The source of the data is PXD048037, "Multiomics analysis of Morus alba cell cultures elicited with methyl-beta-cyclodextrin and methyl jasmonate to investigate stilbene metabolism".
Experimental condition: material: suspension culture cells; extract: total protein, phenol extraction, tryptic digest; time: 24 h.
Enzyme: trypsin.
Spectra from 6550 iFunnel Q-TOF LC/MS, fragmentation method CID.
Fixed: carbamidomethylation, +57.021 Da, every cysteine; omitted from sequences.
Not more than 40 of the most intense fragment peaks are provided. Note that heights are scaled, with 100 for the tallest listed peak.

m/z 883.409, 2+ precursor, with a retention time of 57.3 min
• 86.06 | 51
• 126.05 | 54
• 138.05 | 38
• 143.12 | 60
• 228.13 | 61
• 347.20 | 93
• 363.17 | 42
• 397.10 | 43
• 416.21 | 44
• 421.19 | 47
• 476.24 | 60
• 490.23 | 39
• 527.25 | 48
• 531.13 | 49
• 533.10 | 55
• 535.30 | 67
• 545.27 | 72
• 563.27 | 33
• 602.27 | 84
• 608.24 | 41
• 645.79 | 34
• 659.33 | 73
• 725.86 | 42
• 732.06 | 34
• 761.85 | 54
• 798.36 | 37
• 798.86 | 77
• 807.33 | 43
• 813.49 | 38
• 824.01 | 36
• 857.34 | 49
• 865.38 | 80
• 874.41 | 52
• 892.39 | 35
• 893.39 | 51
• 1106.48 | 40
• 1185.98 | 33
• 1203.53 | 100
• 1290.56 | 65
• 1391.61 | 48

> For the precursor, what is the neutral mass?
First m/z − 1.00728, then × 2: 1764.803 Da.

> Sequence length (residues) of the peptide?
Residues: 17.

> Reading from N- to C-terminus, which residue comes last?
Lysine (K)

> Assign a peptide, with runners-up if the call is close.
GIGFTSPDVGLDADNCK
Match probability: 99%

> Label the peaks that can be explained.
143.12	a2
228.13	b3
421.19	y3
476.24	b5
545.27	b6-H2O
563.27	b6
602.27	y11 2+
645.79	y12 2+
798.36	y15 2+
874.41	precursor-H2O 2+
892.39	y8
1106.48	y10
1203.53	y11
1290.56	y12
1391.61	y13

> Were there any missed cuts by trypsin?
Missed sites: 0.

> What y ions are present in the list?
y3, y8, y10, y11, y12, y13 and y15.

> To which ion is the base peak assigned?
That's y11 at m/z 1203.53, in other words the last 11 residues (PDVGLDADNCK), charge 1+.